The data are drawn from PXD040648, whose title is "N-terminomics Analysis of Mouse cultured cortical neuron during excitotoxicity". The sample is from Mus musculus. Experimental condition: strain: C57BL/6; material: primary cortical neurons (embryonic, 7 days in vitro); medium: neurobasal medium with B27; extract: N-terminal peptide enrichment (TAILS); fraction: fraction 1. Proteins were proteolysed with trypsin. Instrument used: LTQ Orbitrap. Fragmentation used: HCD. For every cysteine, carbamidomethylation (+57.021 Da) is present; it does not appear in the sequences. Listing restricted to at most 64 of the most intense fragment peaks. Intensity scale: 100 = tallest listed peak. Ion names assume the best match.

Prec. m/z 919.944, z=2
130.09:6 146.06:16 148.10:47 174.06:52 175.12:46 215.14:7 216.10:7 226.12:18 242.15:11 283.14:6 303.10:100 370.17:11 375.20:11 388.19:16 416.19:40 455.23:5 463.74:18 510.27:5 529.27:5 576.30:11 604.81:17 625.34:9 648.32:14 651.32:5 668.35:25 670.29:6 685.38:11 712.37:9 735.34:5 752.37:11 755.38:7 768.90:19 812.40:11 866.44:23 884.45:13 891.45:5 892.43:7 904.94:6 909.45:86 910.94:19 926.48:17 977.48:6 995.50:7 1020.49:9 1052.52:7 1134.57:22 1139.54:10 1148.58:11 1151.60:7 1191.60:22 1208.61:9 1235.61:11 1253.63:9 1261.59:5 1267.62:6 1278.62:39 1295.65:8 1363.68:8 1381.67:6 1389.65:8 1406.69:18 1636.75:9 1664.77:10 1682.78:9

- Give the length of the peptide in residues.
  17 amino acid residues.

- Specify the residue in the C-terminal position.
  Arginine, written R.

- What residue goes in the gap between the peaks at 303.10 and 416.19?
  They sit 113.09 apart, and that matches leucine or isoleucine (L/I) (residue mass 113.08).

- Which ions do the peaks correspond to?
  {"y1 +R": 175.12, "y3 +AE": 375.20, "y6 +PGR": 685.38, "y9 +PGS": 926.48, "y9++": 463.74, "y11 +PQ": 1151.60, "y11++": 576.30, "y12 +G": 1208.61, "y12++": 604.81, "y13 +S": 1295.65, "y13++": 648.32, "y14++ +Q": 712.37, "y15++ +I": 768.90, "b1 +[+42.0106]-M": 174.06, "b2 +E": 303.10, "b3 +I": 416.19, "b16": 1664.77, "y6-NH3": 668.35, "y7-NH3": 755.38, "y8-NH3": 812.40, "y9-NH3": 909.45, "y9-NH3++": 455.23, "y11-NH3": 1134.57, "y12-NH3": 1191.60, "y13-NH3": 1278.62, "y14-NH3": 1406.69, "b6-H2O": 670.29, "a1": 146.06, "a3": 388.19, "parent-H2O++": 910.94, "int QS": 216.10, "int PQ": 226.12, "int IQ": 242.15, "int GPQ": 283.14, "int QSGP": 370.17}

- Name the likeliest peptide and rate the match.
  [+42.0106]-MEIQSGPQPGSPGRAER
Assignment confidence: confident

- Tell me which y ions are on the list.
  y1, y3, y6, y9, y11, y12, y13, y14 and y15.

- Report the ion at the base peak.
  m/z 303.10 is assigned as b2, that is, the first 2 residues (ME), charge 1+.

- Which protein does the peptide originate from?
  Tubulin--tyrosine ligase-like protein 12 (Ttll12, Q3UDE2), residues 1 to 17.